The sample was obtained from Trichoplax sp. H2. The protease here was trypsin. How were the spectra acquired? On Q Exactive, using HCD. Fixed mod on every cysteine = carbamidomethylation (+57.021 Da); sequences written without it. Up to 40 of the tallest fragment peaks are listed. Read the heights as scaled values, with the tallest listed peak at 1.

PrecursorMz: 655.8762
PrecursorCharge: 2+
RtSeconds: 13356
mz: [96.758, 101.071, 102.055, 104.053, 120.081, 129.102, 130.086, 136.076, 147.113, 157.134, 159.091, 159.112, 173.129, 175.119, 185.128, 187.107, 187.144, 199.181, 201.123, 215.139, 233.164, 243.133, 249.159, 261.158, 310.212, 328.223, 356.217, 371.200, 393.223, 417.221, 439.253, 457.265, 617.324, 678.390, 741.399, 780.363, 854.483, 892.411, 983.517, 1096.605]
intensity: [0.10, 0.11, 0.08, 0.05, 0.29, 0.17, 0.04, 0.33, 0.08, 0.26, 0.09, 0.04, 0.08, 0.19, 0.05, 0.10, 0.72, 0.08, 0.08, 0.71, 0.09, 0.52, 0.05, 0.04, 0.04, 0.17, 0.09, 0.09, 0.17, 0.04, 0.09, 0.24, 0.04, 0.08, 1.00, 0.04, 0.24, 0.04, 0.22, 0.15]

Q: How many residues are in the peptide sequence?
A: The peptide is 11 residues long.

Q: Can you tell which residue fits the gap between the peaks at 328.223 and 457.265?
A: The gap equals 129.042 and corresponds to glutamate (E), which has a residue mass of 129.043.

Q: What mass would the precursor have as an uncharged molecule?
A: 1309.738 Da, calculated as (m/z − 1.00728) × 2.

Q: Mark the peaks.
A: Imm-Q = 101.071 | Imm-E = 102.055 | y1 = 175.119 | a2 = 187.144 | b2 = 215.139 | int(LE) = 243.133 | b3-H2O = 310.212 | b3 = 328.223 | int(LLE) = 356.217 | y6^2 = 371.200 | y3 = 417.221 | b4-H2O = 439.253 | b4 = 457.265 | y6 = 741.399 | y7 = 854.483 | y8 = 983.517 | y9 = 1096.605

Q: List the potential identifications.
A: TLLEIPNINQR
Reliability: 99%
Other contenders: n/a

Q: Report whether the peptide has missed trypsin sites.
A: There are none.

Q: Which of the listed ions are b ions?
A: b2, b3 and b4.

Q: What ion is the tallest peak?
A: At m/z 741.399 the ion is y6, which denotes the last 6 residues (PNINQR), charge 1+.